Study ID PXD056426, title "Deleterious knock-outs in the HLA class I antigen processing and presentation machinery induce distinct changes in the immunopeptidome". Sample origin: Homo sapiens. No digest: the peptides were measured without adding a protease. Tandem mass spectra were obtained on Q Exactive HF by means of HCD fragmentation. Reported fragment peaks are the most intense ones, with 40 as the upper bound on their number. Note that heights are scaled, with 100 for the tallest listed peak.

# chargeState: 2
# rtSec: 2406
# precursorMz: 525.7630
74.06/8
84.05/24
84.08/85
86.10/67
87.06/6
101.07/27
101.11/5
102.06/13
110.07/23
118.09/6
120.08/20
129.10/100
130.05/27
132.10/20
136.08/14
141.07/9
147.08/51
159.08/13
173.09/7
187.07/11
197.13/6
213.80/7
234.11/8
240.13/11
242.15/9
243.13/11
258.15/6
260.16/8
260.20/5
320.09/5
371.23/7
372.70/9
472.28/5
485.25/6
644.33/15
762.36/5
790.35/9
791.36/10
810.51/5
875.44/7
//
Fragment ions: y1 +L (132.10) | y2 +Q (260.16) | b2 +KE (258.15) | b3 +L (371.23) | b4 +T (472.28) | b6 +GD (644.33) | b7 +M(ox) (791.36) | y2-H2O (242.15) | y2-NH3 (243.13) | b2-H2O (240.13) | a1 (101.11) | int GDM(ox) (320.09) | imm(T) (74.06) | imm(E-H2O) (84.05) | imm(K-NH3) (84.08) | imm(L/I) (86.10) | imm(Q) (101.07) | imm(E) (102.06)
Best match: KELTGDM(ox)QL
Conf.: confident
Close rivals: none
Modified residues: oxidation on M7
Precursor error: +4.9 ppm
Cleavages seen: 6 of 8
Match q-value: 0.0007
Protein: Activating signal cointegrator 1 complex subunit 3 (ASCC3, Q8N3C0)
Residues: 562-570
Protein's organism: Homo sapiens
Observed mass: 1049.511 Da